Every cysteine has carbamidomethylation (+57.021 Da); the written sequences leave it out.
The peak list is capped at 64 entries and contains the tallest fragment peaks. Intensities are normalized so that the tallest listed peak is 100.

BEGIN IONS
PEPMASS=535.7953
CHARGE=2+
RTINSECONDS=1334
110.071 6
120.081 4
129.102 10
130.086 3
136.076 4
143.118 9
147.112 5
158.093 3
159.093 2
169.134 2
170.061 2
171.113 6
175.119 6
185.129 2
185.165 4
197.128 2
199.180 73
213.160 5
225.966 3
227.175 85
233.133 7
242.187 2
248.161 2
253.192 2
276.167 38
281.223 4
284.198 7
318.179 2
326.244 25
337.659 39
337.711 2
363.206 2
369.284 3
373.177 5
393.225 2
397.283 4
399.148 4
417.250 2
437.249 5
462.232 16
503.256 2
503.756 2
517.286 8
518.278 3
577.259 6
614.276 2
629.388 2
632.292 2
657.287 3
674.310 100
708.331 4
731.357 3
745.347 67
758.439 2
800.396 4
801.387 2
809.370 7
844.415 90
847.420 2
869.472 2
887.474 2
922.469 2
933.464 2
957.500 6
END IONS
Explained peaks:
mz,ion
175.119,y1 +R
276.167,y2 +T
462.232,y4 +AD
577.259,y5 +D
674.310,y6 +P
337.659,y6 2+
745.347,y7 +A
373.177,y7 2+
844.415,y8 +V
957.500,y9 +L
227.175,b2 +LL
326.244,b3 +V
397.283,b4 +A
158.093,y1-NH3
657.287,y6-NH3
199.180,a2
369.284,a4
143.118,int. VA-CO
171.113,int. VA
185.165,int. LV-CO
213.160,int. LV
284.198,int. LVA
399.148,int. PDAD
Proposed sequence: LLVAPDADTR, probability 99%
PTMs: none
Formula: C46H79N13O16
Matched intensity: 83%
Backbone bonds with an ion: 8 of 9
Observed mass: 1069.576 Da

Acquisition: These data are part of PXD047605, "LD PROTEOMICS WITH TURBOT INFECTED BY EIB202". The sample was taken from Scophthalmus maximus. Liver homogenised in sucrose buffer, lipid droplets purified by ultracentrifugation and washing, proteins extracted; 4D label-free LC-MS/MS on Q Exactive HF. Sample conditions: material: liver lipid droplets; time: 48 hours post-injection; treatment: PBS injection (control). Protein cleavage by trypsin. Fragmentation: HCD; instrument: Q Exactive HF.